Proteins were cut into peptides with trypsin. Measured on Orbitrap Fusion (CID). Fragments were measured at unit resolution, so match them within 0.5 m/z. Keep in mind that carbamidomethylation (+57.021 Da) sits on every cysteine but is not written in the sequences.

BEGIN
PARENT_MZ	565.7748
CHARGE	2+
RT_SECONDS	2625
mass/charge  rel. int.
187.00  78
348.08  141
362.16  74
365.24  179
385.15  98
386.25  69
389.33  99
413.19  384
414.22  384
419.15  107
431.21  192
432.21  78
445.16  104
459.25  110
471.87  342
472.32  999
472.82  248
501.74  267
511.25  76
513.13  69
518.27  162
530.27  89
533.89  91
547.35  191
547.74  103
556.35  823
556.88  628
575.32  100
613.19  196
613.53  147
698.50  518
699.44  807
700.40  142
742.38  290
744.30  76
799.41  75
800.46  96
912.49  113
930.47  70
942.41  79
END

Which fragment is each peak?
- y2-17, 187.00
- y4, 362.16
- b4, 389.33
- y9(2+), 445.16
- y5, 459.25
- y10(2+), 501.74
- b5, 518.27
- y6, 556.35
- parent-18(2+), 556.88
- b6, 575.32
- y8, 742.38

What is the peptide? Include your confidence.
GALM(+15.99)EGPPGTGK (99%)